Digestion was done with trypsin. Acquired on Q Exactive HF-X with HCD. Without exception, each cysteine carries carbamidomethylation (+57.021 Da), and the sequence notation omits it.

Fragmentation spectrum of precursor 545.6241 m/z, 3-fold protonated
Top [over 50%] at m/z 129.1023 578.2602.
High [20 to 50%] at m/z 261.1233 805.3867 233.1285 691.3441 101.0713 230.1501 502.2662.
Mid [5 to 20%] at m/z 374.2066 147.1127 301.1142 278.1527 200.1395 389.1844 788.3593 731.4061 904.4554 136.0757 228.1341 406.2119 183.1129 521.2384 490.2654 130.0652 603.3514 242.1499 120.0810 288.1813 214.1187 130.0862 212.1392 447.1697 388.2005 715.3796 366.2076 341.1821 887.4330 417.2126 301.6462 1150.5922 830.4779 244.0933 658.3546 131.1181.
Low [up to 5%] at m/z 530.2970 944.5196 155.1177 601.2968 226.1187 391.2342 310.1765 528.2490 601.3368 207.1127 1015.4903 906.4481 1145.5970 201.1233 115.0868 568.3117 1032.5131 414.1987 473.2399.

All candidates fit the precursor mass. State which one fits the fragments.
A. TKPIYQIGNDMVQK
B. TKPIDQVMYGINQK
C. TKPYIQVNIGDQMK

Answer: C
b and y ions that find a matching peak: 7 for A, 2 for B and 18 for C.

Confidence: 99%
Peaks accounted for: 147.1127 y_1+ | 278.1527 y_2+ | 406.2119 y_3+ | 521.2384 y_4+ | 261.1233 y_4++ | 578.2602 y_5+ | 691.3441 y_6+ | 805.3867 y_7+ | 904.4554 y_8+ | 1032.5131 y_9+ | 1145.5970 y_10+ | 230.1501 b_2+ | 490.2654 b_4+ | 603.3514 b_5+ | 731.4061 b_6+ | 366.2076 b_6++ | 830.4779 b_7+ | 944.5196 b_8+ | 129.1023 y_1-H2O+ | 130.0862 y_1-NH3+ | 388.2005 y_3-H2O+ | 389.1844 y_3-NH3+ | 788.3593 y_7-NH3+ | 887.4330 y_8-NH3+ | 1015.4903 y_9-NH3+ | 212.1392 b_2-H2O+ | 310.1765 b_3-NH3+ | 473.2399 b_4-NH3+ | 200.1395 QV-CO internal | 214.1187 VN internal | 228.1341 QV internal | 242.1499 IQ internal | 244.0933 DQ internal | 301.1142 GDQ internal | 374.2066 PYI internal | 414.1987 IGDQ internal | 502.2662 PYIQ internal | 601.3368 PYIQV internal | 715.3796 PYIQVN internal | 101.0713 immonium Q | 136.0757 immonium Y